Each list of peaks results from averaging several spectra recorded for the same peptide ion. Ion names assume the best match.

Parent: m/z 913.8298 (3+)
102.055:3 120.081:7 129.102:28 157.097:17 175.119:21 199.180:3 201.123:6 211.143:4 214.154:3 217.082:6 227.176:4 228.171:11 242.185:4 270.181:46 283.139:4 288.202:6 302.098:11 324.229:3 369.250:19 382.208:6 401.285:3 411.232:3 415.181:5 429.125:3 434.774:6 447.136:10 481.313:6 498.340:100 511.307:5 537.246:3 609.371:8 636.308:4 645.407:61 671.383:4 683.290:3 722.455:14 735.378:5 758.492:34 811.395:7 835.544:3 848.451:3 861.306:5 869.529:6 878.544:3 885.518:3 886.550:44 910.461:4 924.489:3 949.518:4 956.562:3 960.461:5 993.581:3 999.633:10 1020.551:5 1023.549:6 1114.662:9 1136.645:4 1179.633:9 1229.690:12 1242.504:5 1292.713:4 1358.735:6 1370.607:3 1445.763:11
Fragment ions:
- y4, 498.340
- y5, 645.407
- y7, 886.550
- y6, 758.492
- y1, 175.119
- y10, 1229.690
- y12, 1445.763
- int VK, 228.171
- y8, 999.633
- int SEDD, 447.136
- y9, 1114.662
- Imm-F, 120.081
- int SE, 217.082
- y7-NH3, 869.529
- y2, 288.202
- y11, 1358.735
- int LS, 201.123
- y4-NH3, 481.313
- int PNAV, 382.208
- int PNA, 283.139
- int PL, 211.143
- b2, 227.176
- Imm-E, 102.055
- int KPNA, 411.232
- int PLL, 324.229
- b8, 835.544
- y3, 401.285
- a2, 199.180
Potential peptides:
1) LIVKPNAVN(+45.99)GELSEDDIQLFPLLR | firm
Explained intensity: 60% | Backbone bonds with an ion: 14 of 23 | Source protein: Glutaredoxin 2 (grxB, P0AC59) | Position in protein: 157-180 | Taxon: Escherichia coli | Order not fixed by the main ion series: V3-V8, N9-L12

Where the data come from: The origin of the sample is Escherichia coli. Fragmentation by HCD.